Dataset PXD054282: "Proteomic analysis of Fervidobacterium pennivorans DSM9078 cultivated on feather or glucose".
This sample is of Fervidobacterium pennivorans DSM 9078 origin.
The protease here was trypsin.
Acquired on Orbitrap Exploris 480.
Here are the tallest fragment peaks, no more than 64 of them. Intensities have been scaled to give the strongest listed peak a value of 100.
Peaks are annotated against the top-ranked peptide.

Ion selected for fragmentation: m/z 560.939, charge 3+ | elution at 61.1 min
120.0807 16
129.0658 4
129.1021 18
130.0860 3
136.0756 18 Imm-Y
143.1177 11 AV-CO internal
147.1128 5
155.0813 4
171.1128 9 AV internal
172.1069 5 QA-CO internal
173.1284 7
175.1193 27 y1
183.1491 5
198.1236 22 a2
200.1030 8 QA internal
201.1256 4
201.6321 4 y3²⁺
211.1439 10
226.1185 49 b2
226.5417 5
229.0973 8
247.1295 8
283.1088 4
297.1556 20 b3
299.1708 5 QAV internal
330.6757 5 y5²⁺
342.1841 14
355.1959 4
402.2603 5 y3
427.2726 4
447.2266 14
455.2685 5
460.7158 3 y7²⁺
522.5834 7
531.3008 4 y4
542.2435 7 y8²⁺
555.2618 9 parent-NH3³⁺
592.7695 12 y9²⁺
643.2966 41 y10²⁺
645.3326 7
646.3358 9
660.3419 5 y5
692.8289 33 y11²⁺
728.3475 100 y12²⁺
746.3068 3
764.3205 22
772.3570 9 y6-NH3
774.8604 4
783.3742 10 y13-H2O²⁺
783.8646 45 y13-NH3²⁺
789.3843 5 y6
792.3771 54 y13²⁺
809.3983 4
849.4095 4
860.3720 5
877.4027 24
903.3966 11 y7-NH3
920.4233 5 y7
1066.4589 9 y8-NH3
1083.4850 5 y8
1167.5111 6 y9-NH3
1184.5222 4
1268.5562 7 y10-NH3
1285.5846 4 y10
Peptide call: PQAVTTYMEEEARR (confidence 0.99)
Mods: none
Calculated monoisotopic mass: 1679.7937 Da
Backbone bonds with an ion: 12 of 13
Protein match: Carbohydrate ABC transporter substrate-binding protein, CUT1 family (Ferpe_0504, H9UAU9)
Stretches of unproven order: A12-R13